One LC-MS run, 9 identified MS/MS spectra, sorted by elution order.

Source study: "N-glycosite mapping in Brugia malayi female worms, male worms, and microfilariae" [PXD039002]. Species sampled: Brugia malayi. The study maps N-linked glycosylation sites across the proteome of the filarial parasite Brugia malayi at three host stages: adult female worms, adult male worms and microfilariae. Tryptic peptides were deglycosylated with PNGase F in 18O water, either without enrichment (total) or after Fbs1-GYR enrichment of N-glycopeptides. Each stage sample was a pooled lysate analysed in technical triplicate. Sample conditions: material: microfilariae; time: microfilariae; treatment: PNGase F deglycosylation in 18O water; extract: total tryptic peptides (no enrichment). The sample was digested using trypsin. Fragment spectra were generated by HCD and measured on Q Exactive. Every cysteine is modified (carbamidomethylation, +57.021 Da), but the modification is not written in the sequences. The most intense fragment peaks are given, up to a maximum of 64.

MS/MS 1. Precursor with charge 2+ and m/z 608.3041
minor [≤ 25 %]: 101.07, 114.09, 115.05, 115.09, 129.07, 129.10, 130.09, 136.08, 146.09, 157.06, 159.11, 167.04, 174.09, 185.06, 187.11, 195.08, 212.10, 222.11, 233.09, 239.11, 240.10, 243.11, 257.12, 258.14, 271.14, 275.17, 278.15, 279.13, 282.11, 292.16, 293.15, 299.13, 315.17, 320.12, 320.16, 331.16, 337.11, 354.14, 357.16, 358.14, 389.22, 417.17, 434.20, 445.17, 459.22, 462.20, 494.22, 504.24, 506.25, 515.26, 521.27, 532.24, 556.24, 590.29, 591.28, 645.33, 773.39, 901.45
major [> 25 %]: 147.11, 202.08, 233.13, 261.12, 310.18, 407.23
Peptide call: SVQQQNQQQK, 0.90
Precursor error: -5.5 ppm; Intensity explained: 18%; Order not shown by the fragments: S1-V2, N6-Q8
Peak annotations: 147.11 = y1, 275.17 = y2, 645.33 = y5, 773.39 = y6, 901.45 = y7, 515.26 = y8 2+, 187.11 = b2, 315.17 = b3, 129.10 = y1-H2O, 130.09 = y1-NH3, 258.14 = y2-NH3, 159.11 = a2, 101.07 = Q immonium

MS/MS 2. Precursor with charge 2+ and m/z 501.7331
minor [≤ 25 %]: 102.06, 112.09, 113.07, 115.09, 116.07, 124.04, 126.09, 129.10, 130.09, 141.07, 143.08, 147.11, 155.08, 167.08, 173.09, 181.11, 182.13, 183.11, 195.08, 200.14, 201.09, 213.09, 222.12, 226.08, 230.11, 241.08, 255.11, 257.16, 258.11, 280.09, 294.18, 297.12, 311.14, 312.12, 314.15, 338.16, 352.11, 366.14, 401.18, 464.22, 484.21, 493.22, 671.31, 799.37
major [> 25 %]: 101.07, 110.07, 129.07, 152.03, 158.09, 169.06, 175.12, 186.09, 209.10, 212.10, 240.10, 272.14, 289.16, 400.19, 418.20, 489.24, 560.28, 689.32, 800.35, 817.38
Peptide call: GQQEAAENR, 0.99
Precursor error: -1.0 ppm; Intensity explained: 63%; Order not shown by the fragments: G1-Q2
Peak annotations: 175.12 = y1, 289.16 = y2, 418.20 = y3, 489.24 = y4, 560.28 = y5, 689.32 = y6, 817.38 = y7, 186.09 = b2, 314.15 = b3, 272.14 = y2-NH3, 401.18 = y3-NH3, 671.31 = y6-H2O, 799.37 = y7-H2O, 800.35 = y7-NH3, 464.22 = y8-H2O 2+, 169.06 = b2-NH3, 297.12 = b3-NH3, 158.09 = a2, 493.22 = p-NH3 2+, 115.09 = int(AA-CO), 143.08 = int(AA), 173.09 = int(EA-CO), 201.09 = int(EA), 230.11 = int(QE-CO), 240.10 = int(QE-H2O), 258.11 = int(QE), 101.07 = Q immonium, 102.06 = E immonium, 112.09 = R-NH3 immonium

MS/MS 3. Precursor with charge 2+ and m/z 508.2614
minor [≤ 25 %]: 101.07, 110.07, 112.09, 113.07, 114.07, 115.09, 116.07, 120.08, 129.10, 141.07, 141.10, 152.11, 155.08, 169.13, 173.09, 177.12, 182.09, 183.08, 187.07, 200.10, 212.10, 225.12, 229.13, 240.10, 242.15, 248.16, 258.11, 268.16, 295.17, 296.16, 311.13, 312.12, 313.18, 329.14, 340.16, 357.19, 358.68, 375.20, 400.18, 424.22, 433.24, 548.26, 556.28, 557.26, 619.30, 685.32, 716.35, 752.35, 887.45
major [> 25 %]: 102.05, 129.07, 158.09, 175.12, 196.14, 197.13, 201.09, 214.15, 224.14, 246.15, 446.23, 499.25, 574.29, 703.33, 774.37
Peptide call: QLAEQAEAR, 0.99
Precursor error: -1.2 ppm; Intensity explained: 69%; Organism: Brugia malayi; Order not shown by the fragments: none
Peak annotations: 175.12 = y1, 246.15 = y2, 375.20 = y3, 446.23 = y4, 574.29 = y5, 703.33 = y6, 774.37 = y7, 887.45 = y8, 242.15 = b2, 313.18 = b3, 158.09 = y1-NH3, 229.13 = y2-NH3, 357.19 = y3-H2O, 556.28 = y5-H2O, 557.26 = y5-NH3, 685.32 = y6-H2O, 224.14 = b2-H2O, 225.12 = b2-NH3, 295.17 = b3-H2O, 296.16 = b3-NH3, 424.22 = b4-H2O, 752.35 = b7-H2O, 101.07 = a1, 214.15 = a2, 499.25 = p-H2O 2+, 173.09 = int(AE-CO), 183.08 = int(AE-H2O), 200.10 = int(QA), 201.09 = int(AE), 240.10 = int(EQ-H2O), 258.11 = int(EQ), 311.13 = int(AEQ-H2O), 329.14 = int(AEQ), 400.18 = int(AEQA), 102.05 = E immonium, 112.09 = R-NH3 immonium

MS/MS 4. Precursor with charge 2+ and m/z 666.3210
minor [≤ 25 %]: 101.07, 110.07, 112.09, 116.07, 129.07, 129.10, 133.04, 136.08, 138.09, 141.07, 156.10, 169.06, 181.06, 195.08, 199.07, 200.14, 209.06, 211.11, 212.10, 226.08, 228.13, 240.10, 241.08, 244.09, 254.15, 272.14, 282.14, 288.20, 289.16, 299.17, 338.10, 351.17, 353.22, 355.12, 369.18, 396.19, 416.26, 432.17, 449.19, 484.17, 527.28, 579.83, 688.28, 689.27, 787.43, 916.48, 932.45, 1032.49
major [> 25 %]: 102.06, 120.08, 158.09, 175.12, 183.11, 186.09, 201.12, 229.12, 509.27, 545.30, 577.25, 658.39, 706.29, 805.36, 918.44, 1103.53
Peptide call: EVANLVEQCNR, 0.99
Precursor error: -1.9 ppm; Intensity explained: 61%; Organism: Brugia malayi; Order not shown by the fragments: E1-V2
Peak annotations: 175.12 = y1, 289.16 = y2, 449.19 = y3, 577.25 = y4, 706.29 = y5, 805.36 = y6, 918.44 = y7, 1032.49 = y8, 1103.53 = y9, 229.12 = b2, 527.28 = b5, 158.09 = y1-NH3, 272.14 = y2-NH3, 432.17 = y3-NH3, 688.28 = y5-H2O, 689.27 = y5-NH3, 211.11 = b2-H2O, 282.14 = b3-H2O, 396.19 = b4-H2O, 509.27 = b5-H2O, 102.06 = a1, 201.12 = a2, 186.09 = int(AN), 200.14 = int(NL-CO), 228.13 = int(NL), 299.17 = int(ANL), 101.07 = Q immonium, 112.09 = R-NH3 immonium, 133.04 = C(cam) immonium
Likely also present: NYQHEIEQIR, charge 2, m/z 665.33; its peaks: 288.20 = y2, 416.26 = y3, 545.30 = y4, 658.39 = y5, 787.43 = y6

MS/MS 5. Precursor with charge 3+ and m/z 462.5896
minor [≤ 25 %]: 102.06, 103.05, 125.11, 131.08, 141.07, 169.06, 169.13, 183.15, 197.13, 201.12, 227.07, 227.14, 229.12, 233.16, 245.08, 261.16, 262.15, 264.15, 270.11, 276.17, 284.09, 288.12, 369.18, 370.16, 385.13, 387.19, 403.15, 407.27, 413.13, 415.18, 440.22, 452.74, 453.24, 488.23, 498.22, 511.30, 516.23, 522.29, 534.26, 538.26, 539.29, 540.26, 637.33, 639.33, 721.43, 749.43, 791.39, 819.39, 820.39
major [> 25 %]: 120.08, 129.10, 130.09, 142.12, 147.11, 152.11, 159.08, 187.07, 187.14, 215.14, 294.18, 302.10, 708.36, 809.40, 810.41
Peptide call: RPEGVPLVFESR, 0.90
Precursor error: +0.5 ppm; Intensity explained: 13%; Organism: Brugia malayi; Order not shown by the fragments: R1-G4, P6-L7, F9-E10, S11-R12
Peak annotations: 262.15 = y2, 538.26 = y4, 637.33 = y5, 440.22 = b4, 539.29 = b5, 749.43 = b7, 511.30 = a5, 721.43 = a7, 102.06 = E immonium, 120.08 = F immonium

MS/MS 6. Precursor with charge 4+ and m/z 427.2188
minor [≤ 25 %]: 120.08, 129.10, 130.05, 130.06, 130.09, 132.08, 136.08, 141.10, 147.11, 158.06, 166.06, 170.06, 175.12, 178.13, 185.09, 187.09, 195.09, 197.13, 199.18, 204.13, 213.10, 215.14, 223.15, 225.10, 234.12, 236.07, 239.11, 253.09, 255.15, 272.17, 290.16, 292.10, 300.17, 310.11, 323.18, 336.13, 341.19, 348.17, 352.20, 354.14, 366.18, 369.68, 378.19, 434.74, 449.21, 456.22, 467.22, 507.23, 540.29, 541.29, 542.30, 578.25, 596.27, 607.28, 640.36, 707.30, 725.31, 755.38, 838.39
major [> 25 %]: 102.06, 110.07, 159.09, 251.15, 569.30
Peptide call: LHTDEELLWLDHGK, 0.99
Precursor error: -0.6 ppm; Intensity explained: 70%; Organism: Brugia malayi; Order not shown by the fragments: L1-H2
Peak annotations: 147.11 = y1, 204.13 = y2, 341.19 = y3, 456.22 = y4, 569.30 = y5, 755.38 = y6, 378.19 = y6 2+, 434.74 = y7 2+, 290.16 = y7 3+, 251.15 = b2, 352.20 = b3, 467.22 = b4, 596.27 = b5, 725.31 = b6, 838.39 = b7, 129.10 = y1-H2O, 130.09 = y1-NH3, 323.18 = y3-H2O, 369.68 = y6-NH3 2+, 449.21 = b4-H2O, 578.25 = b5-H2O, 707.30 = b6-H2O, 223.15 = a2, 195.09 = int(HG), 225.10 = int(DH-CO), 239.11 = int(HT), 253.09 = int(DH), 272.17 = int(LW-CO), 300.17 = int(LW), 310.11 = int(DHG), 336.13 = int(HTD-H2O), 354.14 = int(HTD), 366.18 = int(LDH), 542.30 = int(ELLW), 102.06 = E immonium, 110.07 = H immonium, 159.09 = W immonium

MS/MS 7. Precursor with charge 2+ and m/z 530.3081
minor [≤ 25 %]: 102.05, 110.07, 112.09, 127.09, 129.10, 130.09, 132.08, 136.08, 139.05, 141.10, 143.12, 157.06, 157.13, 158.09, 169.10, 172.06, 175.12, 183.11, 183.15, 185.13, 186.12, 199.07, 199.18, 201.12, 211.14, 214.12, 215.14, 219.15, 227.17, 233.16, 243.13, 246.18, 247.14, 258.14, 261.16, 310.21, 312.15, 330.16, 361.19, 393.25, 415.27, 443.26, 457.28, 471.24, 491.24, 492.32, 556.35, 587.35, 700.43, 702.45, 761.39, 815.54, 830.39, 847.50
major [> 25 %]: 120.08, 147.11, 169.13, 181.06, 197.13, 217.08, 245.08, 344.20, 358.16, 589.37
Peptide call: DELIPVFVK, 0.99
Precursor error: +0.4 ppm; Intensity explained: 75%; Organism: Brugia malayi; Order not shown by the fragments: D1-E2
Peak annotations: 147.11 = y1, 246.18 = y2, 393.25 = y3, 492.32 = y4, 589.37 = y5, 702.45 = y6, 815.54 = y7, 245.08 = b2, 358.16 = b3, 471.24 = b4, 129.10 = y1-H2O, 130.09 = y1-NH3, 217.08 = a2, 330.16 = a3, 169.13 = int(PV-CO), 183.15 = int(IP-CO), 197.13 = int(PV), 199.18 = int(LI-CO), 211.14 = int(IP), 215.14 = int(EL-CO), 219.15 = int(VF-CO), 227.17 = int(LI), 243.13 = int(EL), 247.14 = int(VF), 310.21 = int(IPV), 344.20 = int(PVF), 443.26 = int(PVFV), 457.28 = int(IPVF), 102.05 = E immonium, 120.08 = F immonium

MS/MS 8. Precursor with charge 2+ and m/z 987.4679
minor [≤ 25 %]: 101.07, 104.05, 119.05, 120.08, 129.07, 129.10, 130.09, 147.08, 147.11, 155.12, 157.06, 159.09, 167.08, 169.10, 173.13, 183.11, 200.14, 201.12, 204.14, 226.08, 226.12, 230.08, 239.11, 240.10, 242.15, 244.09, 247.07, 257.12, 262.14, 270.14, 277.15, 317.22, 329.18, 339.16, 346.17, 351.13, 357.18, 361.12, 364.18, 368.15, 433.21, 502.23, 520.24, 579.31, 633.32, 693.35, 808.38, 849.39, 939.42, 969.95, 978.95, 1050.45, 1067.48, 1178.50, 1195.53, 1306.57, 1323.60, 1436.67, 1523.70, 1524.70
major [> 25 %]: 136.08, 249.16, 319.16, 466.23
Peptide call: YLSSSIQQQMDNLFGDK, 0.99
Precursor error: +0.6 ppm; Intensity explained: 78%; Organism: Brugia malayi; Order not shown by the fragments: Y1-L2
Peak annotations: 147.11 = y1, 262.14 = y2, 319.16 = y3, 466.23 = y4, 579.31 = y5, 693.35 = y6, 808.38 = y7, 939.42 = y8, 1067.48 = y9, 1195.53 = y10, 1323.60 = y11, 1436.67 = y12, 1523.70 = y13, 849.39 = y15 2+, 277.15 = b2, 364.18 = b3, 129.10 = y1-H2O, 130.09 = y1-NH3, 1050.45 = y9-NH3, 1178.50 = y10-NH3, 1306.57 = y11-NH3, 346.17 = b3-H2O, 433.21 = b4-H2O, 520.24 = b5-H2O, 633.32 = b6-H2O, 249.16 = a2, 978.95 = p-NH3 2+, 173.13 = int(LS-CO), 183.11 = int(LS-H2O), 201.12 = int(LS), 230.08 = int(DN), 242.15 = int(IQ), 247.07 = int(MD), 257.12 = int(QQ), 329.18 = int(SIQ), 361.12 = int(MDN), 101.07 = Q immonium, 104.05 = M immonium, 120.08 = F immonium, 136.08 = Y immonium, 1524.70 = y13 iso1

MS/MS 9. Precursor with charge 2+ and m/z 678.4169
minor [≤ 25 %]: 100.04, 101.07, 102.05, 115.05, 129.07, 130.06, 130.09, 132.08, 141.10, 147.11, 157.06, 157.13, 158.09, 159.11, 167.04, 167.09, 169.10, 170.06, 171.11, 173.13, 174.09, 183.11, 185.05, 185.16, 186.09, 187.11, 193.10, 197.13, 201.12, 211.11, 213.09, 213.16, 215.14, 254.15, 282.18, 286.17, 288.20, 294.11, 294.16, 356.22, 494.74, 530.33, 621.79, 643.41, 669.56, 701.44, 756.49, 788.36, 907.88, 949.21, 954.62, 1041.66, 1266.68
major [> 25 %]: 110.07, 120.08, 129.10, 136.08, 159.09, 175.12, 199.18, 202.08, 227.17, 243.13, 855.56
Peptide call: SNLSVVLLELLR, 0.99
Precursor error: +0.6 ppm; Intensity explained: 26%; Organism: Brugia malayi; Order not shown by the fragments: S1-N2, E9-L10
Peak annotations: 175.12 = y1, 288.20 = y2, 530.33 = y4, 643.41 = y5, 756.49 = y6, 855.56 = y7, 954.62 = y8, 1041.66 = y9, 202.08 = b2, 158.09 = y1-NH3, 185.05 = b2-NH3, 174.09 = a2, 286.17 = int(SVV), 356.22 = int(LLE), 102.05 = E immonium